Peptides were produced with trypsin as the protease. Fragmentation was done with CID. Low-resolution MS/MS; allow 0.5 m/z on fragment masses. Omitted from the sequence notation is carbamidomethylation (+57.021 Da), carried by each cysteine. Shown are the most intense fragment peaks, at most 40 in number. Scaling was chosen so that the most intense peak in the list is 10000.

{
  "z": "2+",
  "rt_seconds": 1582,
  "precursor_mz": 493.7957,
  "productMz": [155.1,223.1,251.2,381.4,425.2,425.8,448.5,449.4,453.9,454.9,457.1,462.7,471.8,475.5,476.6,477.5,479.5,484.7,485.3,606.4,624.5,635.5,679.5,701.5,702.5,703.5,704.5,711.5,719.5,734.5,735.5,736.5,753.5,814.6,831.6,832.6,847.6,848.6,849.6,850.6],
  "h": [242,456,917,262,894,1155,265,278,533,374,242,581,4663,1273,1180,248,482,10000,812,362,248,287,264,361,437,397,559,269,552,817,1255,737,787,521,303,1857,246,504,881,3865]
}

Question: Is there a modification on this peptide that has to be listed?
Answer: Yes, specifically a heavy SILAC label on K1 and a heavy SILAC label on K8.

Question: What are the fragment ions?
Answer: y1 155.1, y3 381.4, y5 624.5, y6 753.5, y7 850.6, y7^2 425.8, b6 719.5, b7 832.6, y2-NH3 251.2, y6-H2O 735.5, b6-H2O 701.5, b6-NH3 702.5, b7-H2O 814.6, precursor-H2O^2 484.7

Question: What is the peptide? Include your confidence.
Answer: K(+8.01)PENELIK(+8.01)
Certainty: 0.99

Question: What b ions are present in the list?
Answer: b6 and b7.

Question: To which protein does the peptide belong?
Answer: Oligopeptide transport ATP-binding protein (oppD, A0A0H3K7U1), residues 81 to 88.

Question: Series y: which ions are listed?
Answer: y1, y3, y5, y6 and y7.

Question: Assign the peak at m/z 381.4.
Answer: You are looking at y3 at m/z 381.4, which corresponds to the last 3 residues (LIK), charge 1+.